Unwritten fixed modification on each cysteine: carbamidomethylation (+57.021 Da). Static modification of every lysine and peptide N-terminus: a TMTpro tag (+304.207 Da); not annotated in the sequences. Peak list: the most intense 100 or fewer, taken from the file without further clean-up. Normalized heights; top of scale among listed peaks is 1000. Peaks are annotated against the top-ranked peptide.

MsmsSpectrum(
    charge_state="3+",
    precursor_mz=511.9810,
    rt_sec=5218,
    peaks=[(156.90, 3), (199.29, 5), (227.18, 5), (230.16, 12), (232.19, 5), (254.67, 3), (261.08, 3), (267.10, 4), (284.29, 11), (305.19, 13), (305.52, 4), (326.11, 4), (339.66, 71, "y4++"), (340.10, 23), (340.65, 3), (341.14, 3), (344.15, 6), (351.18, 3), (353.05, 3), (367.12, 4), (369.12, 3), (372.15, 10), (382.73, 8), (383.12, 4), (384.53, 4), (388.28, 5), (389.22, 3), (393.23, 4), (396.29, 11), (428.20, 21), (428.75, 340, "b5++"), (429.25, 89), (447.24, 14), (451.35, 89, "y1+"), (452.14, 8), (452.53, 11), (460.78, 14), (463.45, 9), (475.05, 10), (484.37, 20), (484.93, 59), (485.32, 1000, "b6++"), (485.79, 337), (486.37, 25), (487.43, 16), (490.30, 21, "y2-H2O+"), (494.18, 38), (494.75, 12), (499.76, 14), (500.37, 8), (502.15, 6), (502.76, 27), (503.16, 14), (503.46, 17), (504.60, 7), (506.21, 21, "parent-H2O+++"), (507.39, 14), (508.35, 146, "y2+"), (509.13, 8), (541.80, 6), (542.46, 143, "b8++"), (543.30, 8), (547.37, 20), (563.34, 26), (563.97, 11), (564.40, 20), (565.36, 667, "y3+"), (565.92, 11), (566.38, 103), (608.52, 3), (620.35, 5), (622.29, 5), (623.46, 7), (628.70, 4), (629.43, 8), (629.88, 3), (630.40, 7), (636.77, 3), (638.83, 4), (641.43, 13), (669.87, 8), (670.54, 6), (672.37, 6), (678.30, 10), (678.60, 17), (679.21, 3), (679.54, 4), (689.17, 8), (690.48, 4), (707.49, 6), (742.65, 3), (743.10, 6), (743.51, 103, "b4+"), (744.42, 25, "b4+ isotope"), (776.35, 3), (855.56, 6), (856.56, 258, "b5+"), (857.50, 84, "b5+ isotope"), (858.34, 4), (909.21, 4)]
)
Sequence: FYGALLGGK
Match probability: 99%
Runners-up: none close
Precursor mass error: -0.0 ppm | Backbone bonds with an ion: 5 of 8 | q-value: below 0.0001 | Organism: Streptomyces formicae | Observed mass: 1532.921 Da | Residues whose order the peaks leave open: F1-A4

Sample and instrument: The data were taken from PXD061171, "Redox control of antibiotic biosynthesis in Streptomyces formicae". Sample organism: Streptomyces formicae. Experimental condition: material: whole-cell biomass; medium: SFM agar; time: 5 days growth. Proteolysis: trypsin. For these measurements the instrument was Orbitrap Eclipse and fragmentation was done by CID. Fragments were measured at unit resolution, so match them within 0.5 m/z.